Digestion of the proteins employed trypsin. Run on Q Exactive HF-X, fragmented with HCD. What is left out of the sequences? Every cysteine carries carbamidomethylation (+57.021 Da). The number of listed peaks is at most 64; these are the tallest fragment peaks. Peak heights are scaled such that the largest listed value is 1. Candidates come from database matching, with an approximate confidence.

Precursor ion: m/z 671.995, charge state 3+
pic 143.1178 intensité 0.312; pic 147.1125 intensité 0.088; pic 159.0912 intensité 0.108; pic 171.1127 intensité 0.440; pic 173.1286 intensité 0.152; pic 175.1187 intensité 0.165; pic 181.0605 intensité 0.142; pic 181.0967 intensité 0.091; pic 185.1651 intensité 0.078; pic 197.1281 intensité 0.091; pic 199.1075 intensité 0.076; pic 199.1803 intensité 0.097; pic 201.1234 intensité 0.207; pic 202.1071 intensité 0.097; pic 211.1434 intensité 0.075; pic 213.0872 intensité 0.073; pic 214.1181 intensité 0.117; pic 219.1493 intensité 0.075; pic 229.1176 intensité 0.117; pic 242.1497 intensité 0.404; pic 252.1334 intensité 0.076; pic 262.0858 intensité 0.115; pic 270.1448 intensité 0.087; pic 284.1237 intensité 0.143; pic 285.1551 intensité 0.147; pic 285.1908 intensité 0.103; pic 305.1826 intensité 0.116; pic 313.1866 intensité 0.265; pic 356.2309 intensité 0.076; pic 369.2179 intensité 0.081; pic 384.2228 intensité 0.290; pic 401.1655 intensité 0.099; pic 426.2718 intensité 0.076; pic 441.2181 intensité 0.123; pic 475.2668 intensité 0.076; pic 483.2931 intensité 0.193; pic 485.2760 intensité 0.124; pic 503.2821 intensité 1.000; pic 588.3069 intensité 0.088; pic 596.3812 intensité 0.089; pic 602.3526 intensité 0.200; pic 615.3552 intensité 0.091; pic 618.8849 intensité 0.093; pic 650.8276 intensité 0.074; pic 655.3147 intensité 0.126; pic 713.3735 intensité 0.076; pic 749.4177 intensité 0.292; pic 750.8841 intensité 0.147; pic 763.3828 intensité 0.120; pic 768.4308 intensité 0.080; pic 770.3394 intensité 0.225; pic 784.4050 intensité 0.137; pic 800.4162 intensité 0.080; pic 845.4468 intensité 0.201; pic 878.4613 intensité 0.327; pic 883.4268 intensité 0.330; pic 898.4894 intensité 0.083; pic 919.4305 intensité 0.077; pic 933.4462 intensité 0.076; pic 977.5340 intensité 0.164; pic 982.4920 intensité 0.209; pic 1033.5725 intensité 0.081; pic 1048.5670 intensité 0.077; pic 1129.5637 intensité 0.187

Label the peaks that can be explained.
  175.1187 y1
  441.2181 y3
  655.3147 y5
  770.3394 y6
  883.4268 y7
  982.4920 y8
  1129.5637 y9
  763.3828 y13++
  262.0858 b2

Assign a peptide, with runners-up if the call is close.
NM[Oxidation]GGLPDALFVIDVDHER
Certainty: very high, 99%

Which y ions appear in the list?
y1, y3, y5, y6, y7, y8, y9 and y13.

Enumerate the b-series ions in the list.
b2.